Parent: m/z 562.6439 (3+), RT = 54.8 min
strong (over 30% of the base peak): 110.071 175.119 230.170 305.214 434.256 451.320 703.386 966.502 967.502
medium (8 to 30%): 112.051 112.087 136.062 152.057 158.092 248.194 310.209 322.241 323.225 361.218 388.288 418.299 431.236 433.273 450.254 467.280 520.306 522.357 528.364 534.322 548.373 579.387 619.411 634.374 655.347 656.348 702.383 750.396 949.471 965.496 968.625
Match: (+304.21)-QSTESETPAK(+304.21) - 0.90
Chemical formula: C59[13C]14H122N14[15N]4O26; Intensity explained: 19%; Bond coverage: 6 of 9; Taxon: Homo sapiens; Stretches of unproven order: T3-E4, S5-T7
What each peak is:
451.320: y1+
522.357: y2+
619.411: y3+
310.209: y3++
433.273: b1+
520.306: b2+
750.396: b4+
305.214: whole tag

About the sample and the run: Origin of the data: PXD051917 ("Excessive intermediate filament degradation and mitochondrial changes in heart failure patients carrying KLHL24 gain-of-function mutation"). Sampled organism(s): Homo sapiens. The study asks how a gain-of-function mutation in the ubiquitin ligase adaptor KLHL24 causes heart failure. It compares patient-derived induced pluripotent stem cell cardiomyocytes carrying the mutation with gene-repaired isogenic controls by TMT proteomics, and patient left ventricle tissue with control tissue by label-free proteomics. The protease here was trypsin. Precursors were fragmented using HCD; instrument: Orbitrap Exploris 480.